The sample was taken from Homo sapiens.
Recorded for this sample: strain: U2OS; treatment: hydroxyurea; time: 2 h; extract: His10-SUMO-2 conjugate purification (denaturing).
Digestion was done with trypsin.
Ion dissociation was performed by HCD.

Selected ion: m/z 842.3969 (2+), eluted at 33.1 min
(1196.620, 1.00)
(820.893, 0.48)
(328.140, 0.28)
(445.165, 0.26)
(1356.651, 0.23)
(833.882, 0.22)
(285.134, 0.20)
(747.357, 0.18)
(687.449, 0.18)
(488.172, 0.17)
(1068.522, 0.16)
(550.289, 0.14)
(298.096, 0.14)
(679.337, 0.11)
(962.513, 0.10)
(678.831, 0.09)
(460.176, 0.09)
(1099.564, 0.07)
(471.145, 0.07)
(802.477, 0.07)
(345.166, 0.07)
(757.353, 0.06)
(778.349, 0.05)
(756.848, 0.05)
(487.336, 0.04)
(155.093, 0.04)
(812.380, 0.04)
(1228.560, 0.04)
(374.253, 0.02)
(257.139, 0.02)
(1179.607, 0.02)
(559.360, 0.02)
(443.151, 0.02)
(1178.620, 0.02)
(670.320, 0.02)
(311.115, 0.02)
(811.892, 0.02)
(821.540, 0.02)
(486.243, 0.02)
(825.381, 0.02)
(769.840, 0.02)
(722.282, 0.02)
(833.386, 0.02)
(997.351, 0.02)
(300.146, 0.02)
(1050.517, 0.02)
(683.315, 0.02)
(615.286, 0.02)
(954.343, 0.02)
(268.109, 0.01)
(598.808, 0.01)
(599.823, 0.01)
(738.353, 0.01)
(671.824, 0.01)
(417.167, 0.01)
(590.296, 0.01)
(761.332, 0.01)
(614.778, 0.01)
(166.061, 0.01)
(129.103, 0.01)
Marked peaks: 374.253 (y_3 +ARK), 487.336 (y_4 +I), 687.449 (y_6 +TV), 802.477 (y_7 +D), 962.513 (y_8 +C[Carbamidomethyl]), 1099.564 (y_9 +H), 550.289 (y_9(2+)), 1196.620 (y_10 +P), 598.808 (y_10(2+)), 1356.651 (y_11 +C[Carbamidomethyl]), 678.831 (y_11(2+)), 747.357 (y_12(2+) +H), 328.140 (b_2 +[Carbamyl]-FH), 488.172 (b_3 +C[Carbamidomethyl]), 722.282 (b_5 +PH), 997.351 (b_7 +C[Carbamidomethyl]D), 129.103 (y_1-H2O), 1178.620 (y_10-H2O), 1179.607 (y_10-NH3), 590.296 (y_10-NH3(2+)), 670.320 (y_11-NH3(2+)), 738.353 (y_12-H2O(2+)), 300.146 (a_2), 460.176 (a_3), 833.386 (prec-H2O(2+)), 833.882 (prec-NH3(2+)), 298.096 (int HC[Carbamidomethyl]), 679.337 (y_11(2+) M+1)
First choice: [Carbamyl]-FHC[Carbamidomethyl]PHC[Carbamidomethyl]DTVIARK
Confidence: 99%
Could also be: nothing close
Mods: carbamylation on the N-terminus, carbamidomethylation on C3 and carbamidomethylation on C6; Molecular formula: C71H110N24O20S2; Theoretical neutral mass: 1682.7770 Da; Bond coverage: 9 of 12; Organism: Homo sapiens; Precursor neutral mass: 1682.779 Da; Stretches of unproven order: T8-V9, A11-K13